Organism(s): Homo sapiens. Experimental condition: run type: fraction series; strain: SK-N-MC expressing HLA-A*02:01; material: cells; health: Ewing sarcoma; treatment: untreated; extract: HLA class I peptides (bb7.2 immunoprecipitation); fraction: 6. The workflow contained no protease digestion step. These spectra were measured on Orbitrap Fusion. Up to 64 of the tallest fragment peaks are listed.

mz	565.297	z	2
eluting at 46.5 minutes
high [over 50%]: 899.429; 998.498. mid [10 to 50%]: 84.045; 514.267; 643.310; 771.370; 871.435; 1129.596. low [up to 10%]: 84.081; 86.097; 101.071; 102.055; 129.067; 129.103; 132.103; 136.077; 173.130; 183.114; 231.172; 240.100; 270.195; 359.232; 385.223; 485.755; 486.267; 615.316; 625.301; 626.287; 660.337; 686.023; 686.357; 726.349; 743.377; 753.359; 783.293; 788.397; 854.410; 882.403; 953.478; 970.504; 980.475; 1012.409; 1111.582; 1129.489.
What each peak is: 899.429 is b7 | 998.498 is b8 | 1129.596 is parent | 771.370 is b6 | 643.310 is b5 | 871.435 is a7 | 514.267 is b4 | 84.045 is Imm-E-H2O | 385.223 is b3 | 231.172 is y2 | 101.071 is Imm-Q | 86.097 is Imm-L/I | 615.316 is a5 | 743.377 is a6 | 882.403 is b7-NH3 | 132.103 is y1 | 970.504 is a8 | 102.055 is Imm-E | 270.195 is b2 | 753.359 is b6-H2O | 626.287 is b5-NH3 | 359.232 is y3 | 625.301 is b5-H2O
First choice: RLDEEQQVL
Chance of being right: 0.99
Formula: C47H80N14O18
Calculated mass: 1128.5775 Da
Explained intensity: 85%
Protein match: E3 ubiquitin-protein ligase TRIM39 (TRIM39, Q9HCM9)
Residues: 203-211
Protein's organism: Homo sapiens
Neutral mass: 1128.579 Da
Stretches of unproven order: R1-L2